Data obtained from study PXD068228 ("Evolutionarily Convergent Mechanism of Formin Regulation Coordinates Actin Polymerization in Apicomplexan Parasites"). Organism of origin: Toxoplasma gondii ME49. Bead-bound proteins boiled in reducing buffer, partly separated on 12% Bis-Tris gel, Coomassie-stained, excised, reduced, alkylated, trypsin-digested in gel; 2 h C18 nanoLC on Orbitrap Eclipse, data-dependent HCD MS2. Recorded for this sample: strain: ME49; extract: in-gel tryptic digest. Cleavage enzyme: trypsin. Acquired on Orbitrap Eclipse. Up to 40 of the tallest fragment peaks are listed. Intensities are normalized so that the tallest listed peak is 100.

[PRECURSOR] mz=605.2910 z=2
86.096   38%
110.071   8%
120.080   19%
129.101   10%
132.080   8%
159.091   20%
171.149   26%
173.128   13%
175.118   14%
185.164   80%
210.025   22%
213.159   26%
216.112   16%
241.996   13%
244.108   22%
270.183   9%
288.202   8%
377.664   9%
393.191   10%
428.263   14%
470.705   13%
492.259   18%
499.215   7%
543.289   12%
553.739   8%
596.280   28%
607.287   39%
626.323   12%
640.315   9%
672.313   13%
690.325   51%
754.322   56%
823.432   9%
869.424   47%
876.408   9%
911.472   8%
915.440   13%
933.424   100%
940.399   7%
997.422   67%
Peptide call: LVGWM[Oxidation]DVM[Oxidation]AR
Reliability: confident
Chemical formula: C52H84N14O15S2; Monoisotopic mass: 1208.5682 Da; Error: -0.6 ppm; Cleavages seen: 7 of 9; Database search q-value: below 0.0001; Source protein: Rhoptry neck protein RON5 (RON5, S8ERS3); Species: Toxoplasma gondii; Precursor neutral mass: 1208.567 Da; Order not fixed by the main ion series: L1-V2, M8-A9
Peak assignments: 86.096 [Imm-L/I], 159.091 [Imm-W], 175.118 [y1], 185.164 [a2], 213.159 [b2], 216.112 [int. GW-CO], 244.108 [int. GW], 270.183 [b3], 377.664 [y6++], 393.191 [y3], 428.263 [y4-CH4SO], 470.705 [y7++], 492.259 [y4], 499.215 [y8++], 543.289 [y5-CH4SO], 596.280 [parent-H2O++], 607.287 [y5], 690.325 [y6-CH4SO], 754.322 [y6], 876.408 [y7-CH4SO], 933.424 [y8-CH4SO], 940.399 [y7], 997.422 [y8]